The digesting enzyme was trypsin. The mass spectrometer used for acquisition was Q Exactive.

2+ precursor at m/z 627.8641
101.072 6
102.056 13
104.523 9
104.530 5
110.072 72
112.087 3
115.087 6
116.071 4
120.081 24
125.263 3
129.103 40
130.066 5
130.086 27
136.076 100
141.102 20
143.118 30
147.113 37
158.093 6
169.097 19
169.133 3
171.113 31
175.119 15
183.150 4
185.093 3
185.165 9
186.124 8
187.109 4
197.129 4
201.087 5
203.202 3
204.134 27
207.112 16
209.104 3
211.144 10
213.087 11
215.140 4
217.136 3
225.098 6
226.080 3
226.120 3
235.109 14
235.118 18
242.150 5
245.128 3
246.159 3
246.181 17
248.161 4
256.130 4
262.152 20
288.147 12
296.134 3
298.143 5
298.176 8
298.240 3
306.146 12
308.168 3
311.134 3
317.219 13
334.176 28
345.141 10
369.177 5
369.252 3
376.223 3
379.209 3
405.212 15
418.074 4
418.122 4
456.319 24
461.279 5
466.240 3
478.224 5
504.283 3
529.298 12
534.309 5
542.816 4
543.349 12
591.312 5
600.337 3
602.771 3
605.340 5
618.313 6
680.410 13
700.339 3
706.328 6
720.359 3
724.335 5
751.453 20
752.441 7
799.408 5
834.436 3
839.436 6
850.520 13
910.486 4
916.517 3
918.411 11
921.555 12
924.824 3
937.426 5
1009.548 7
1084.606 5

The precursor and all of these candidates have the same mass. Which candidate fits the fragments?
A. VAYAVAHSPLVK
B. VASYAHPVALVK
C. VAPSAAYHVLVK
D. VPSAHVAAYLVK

Result: A, VAYAVAHSPLVK.

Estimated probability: 0.99
Identified fragments: 110.072 (immonium H) | 129.103 (y1-H2O) | 130.086 (y1-NH3) | 136.076 (immonium Y) | 143.118 (a2) | 147.113 (y1) | 171.113 (b2) | 183.150 (internal PL-CO) | 185.093 (internal SP) | 207.112 (internal AY-CO) | 209.104 (internal AH) | 211.144 (internal PL) | 225.098 (internal HS) | 235.109 (internal AY) | 242.150 (internal AVA) | 246.181 (y2) | 296.134 (internal AHS) | 298.176 (internal SPL) | 306.146 (internal AYA) | 334.176 (b3) | 376.223 (y7^2) | 379.209 (internal AVAH) | 405.212 (b4) | 456.319 (y4) | 461.279 (y9^2) | 504.283 (b5) | 542.816 (y10^2) | 543.349 (y5) | 680.410 (y6) | 751.453 (y7) | 799.408 (b8) | 850.520 (y8) | 921.555 (y9) | 1009.548 (b10) | 1084.606 (y10)